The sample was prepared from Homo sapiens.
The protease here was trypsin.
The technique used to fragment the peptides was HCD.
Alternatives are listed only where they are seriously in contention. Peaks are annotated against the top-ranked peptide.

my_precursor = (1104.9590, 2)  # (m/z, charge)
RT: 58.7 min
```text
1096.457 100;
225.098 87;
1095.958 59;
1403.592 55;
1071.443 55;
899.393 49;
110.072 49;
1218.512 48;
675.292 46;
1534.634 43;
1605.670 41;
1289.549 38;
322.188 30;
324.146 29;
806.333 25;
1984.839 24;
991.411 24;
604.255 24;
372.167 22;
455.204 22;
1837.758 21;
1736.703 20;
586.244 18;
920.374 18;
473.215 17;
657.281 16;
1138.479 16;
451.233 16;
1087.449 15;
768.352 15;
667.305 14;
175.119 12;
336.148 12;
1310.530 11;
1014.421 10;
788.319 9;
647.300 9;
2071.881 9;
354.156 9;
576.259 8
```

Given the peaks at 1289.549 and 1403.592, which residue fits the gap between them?
Difference 114.043, in line with asparagine (N) (residue mass 114.043).

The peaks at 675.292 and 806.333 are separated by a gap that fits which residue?
The residue matching the gap of 131.041 is methionine (M), residue mass 131.040.

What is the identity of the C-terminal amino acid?
Arginine, i.e. R.

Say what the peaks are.
110.072 = imm H | 175.119 = y1 | 225.098 = b2 | 322.188 = y2 | 354.156 = b3-H2O | 372.167 = b3 | 451.233 = y3 | 455.204 = b4-H2O | 473.215 = b4 | 576.259 = a5 | 586.244 = b5-H2O | 604.255 = b5 | 647.300 = a6 | 657.281 = b6-H2O | 667.305 = y5 | 675.292 = b6 | 768.352 = y6 | 788.319 = b7-H2O | 806.333 = b7 | 899.393 = y7 | 920.374 = b8 | 991.411 = b9 | 1014.421 = y8 | 1071.443 = y9 | 1095.958 = p-H2O 2+ | 1096.457 = p-NH3 2+ | 1138.479 = b10 | 1218.512 = y10 | 1289.549 = y11 | 1310.530 = b12 | 1403.592 = y12 | 1534.634 = y13 | 1605.670 = y14 | 1736.703 = y15 | 1837.758 = y16 | 1984.839 = y17

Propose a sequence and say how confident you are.
HSFTMAMNAFGDMTSEEFR
Confidence: secure
Alternatives: n/a

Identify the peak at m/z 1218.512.
At m/z 1218.512 the ion is y10, which denotes the last 10 residues (FGDMTSEEFR), charge 1+.